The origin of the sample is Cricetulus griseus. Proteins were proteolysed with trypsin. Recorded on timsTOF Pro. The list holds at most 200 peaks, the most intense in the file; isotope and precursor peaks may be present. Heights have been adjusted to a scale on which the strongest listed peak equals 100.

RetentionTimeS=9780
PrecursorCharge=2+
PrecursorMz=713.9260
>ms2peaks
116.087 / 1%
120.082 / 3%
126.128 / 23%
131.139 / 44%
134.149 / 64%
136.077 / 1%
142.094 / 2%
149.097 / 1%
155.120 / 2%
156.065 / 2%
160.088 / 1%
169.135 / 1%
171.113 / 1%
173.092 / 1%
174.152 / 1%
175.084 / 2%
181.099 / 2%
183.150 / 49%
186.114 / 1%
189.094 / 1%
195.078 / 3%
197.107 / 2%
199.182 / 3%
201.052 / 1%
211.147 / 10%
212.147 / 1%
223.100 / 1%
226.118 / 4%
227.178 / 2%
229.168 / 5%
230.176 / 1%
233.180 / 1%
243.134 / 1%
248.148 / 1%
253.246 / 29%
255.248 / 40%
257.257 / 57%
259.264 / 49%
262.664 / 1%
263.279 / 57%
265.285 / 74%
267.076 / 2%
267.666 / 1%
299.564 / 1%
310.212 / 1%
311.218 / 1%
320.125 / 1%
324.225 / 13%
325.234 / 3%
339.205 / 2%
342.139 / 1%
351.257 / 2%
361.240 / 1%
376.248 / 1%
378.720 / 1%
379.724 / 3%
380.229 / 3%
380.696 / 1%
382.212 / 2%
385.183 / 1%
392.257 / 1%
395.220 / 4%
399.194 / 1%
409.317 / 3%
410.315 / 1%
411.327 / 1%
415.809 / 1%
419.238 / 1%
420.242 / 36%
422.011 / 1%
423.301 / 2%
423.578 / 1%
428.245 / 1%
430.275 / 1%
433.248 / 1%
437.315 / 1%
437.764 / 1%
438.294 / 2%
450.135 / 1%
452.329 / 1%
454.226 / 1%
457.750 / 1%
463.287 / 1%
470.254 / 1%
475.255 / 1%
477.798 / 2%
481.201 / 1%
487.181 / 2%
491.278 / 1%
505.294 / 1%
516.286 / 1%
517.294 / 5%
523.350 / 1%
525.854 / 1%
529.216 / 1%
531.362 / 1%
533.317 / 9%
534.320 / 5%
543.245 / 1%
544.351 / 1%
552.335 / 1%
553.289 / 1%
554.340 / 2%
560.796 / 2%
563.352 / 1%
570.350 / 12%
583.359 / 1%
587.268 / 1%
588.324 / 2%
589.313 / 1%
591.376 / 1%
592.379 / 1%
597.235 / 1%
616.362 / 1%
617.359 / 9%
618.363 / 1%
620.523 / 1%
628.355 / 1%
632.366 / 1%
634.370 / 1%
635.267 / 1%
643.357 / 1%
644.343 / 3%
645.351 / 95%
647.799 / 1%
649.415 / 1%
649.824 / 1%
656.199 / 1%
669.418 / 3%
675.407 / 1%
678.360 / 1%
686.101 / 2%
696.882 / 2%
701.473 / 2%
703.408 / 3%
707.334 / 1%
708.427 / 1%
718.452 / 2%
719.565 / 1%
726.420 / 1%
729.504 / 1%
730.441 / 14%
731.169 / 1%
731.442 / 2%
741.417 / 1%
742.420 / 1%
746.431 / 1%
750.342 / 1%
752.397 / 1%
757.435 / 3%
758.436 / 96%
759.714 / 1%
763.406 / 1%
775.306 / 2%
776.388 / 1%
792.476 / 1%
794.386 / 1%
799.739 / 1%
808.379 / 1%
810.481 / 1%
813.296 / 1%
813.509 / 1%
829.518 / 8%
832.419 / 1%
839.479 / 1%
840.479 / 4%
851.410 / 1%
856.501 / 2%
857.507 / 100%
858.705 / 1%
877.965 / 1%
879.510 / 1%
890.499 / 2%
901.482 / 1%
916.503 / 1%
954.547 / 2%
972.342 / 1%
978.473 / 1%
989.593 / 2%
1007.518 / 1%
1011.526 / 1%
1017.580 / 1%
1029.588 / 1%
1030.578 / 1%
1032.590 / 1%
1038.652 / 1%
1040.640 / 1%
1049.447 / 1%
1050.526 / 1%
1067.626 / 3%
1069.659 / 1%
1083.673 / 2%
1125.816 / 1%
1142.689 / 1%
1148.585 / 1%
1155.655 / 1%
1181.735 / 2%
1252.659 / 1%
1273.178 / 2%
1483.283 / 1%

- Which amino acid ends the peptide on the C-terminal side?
  That is aspartate (D).

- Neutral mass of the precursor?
  The expression (m/z − 1.00728) × 2 evaluates to 1425.837 Da.

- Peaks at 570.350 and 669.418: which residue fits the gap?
  The match is valine (V): gap 99.068, residue mass 99.068.

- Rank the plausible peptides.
  (tmtpro)-DPQLVPILID - 0.99

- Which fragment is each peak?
  y(5) at 570.350, y(6) at 669.418, b(1) at 420.242, b(2) at 517.294, b(3) at 645.351, b(4) at 758.436, b(5) at 857.507, b(6) at 954.547, y(5)-H2O at 552.335, y(9)-H2O at 989.593, b(4)-NH3 at 741.417, b(5)-NH3 at 840.479, a(3) at 617.359, a(4) at 730.441, internal PQ at 226.118, internal LVP at 310.212, internal PQL at 339.205, internal PILI at 437.315, reporter ion at 126.128, reporter ion at 131.139, reporter ion at 134.149, internal LVP M+1 at 311.218, a(3) M+1 at 618.363, a(4) M+1 at 731.442, b(4)-NH3 M+1 at 742.420

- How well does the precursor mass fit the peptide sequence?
  Using the theoretical m/z of 713.9275, one obtains an error of -2.0 ppm.

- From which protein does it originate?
  Sterol-4-alpha-carboxylate 3-dehydrogenase, decarboxylating (Nsdhl, A0A8C2M9Y1), residues 193 to 202; the same sequence is also encoded elsewhere (other genes: 2).

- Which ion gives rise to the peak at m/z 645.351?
  m/z 645.351 = b(3); the first 3 residues (DPQ), charge 1+.